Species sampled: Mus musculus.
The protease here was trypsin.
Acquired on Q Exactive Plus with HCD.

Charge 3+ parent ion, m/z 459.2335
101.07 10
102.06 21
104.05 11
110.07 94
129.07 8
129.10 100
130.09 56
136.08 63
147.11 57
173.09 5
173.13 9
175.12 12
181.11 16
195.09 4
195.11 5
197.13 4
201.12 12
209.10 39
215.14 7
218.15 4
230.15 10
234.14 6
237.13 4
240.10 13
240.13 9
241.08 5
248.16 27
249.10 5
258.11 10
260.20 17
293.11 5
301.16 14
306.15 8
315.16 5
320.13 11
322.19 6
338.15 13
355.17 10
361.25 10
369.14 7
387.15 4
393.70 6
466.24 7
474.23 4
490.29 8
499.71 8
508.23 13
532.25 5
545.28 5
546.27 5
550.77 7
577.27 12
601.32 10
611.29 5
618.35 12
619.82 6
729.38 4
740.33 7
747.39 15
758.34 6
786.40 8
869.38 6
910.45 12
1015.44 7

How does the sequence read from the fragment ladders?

The uncharged mass of the precursor at m/z 459.2335 (3+) is 1374.679 Da.

y series, read from the C-terminus, starting from water plus a proton (19.018):
y1 147.11: +128.09 = K
y2 248.16: +101.05 = T
y3 361.25: +113.09 = L/I
y4 490.29: +129.04 = E
y5 618.35: +128.06 = Q
y6 747.39: +129.04 = E
y7 910.45: +163.06 = Y
End of the y ladder to MH+: 465.24 = a gap of unknown composition

b ions read from the N-terminal end; the starting point is a proton (1.007):
b2 209.10: +208.09 = a gap, perhaps A + H
b3 338.15: +129.05 = E
b4 466.24: +128.09 = K
b6 758.34: +292.10 = a gap, perhaps E + Y
b8 1015.44: +257.10 = a gap, perhaps A + W, or C(+57.02) + P, or E + Q
From the last b ion to the whole peptide (MH+ - H2O): 342.24 = a gap of unknown composition

From these steps alone: {208.09}EKYEQELTK. Read L as L or I.

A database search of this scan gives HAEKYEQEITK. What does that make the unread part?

HA accounts for the 208.09 gap (calc. 208.096).
The peptide's calculated mass is 1374.678 Da.

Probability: 99%
Fragment assignments: 129.10 is y(1)-H2O | 110.07 is Imm-H | 136.08 is Imm-Y | 147.11 is y(1) | 130.09 is y(1)-NH3 | 209.10 is b(2) | 248.16 is y(2) | 102.06 is Imm-E | 181.11 is a(2) | 747.39 is y(6) | 240.10 is internal EQ-H2O | 508.23 is b(8)++ | 338.15 is b(3) | 910.45 is y(7) | 618.35 is y(5) | 320.13 is b(3)-H2O | 361.25 is y(3) | 258.11 is internal EQ | 101.07 is Imm-Q | 601.32 is y(5)-NH3 | 230.15 is y(2)-H2O | 490.29 is y(4) | 306.15 is b(5)-H2O++ | 499.71 is b(8)-NH3++ | 1015.44 is b(8) | 215.14 is internal IT | 369.14 is internal EQE-H2O | 466.24 is b(4) | 740.33 is b(6)-H2O | 758.34 is b(6) | 869.38 is b(7)-NH3 | 619.82 is y(10)++ | 315.16 is b(5)++ | 611.29 is b(5)-H2O | 293.11 is internal YE | 729.38 is y(6)-H2O | 387.15 is internal EQE | 197.13 is internal IT-H2O | 237.13 is y(4)-NH3++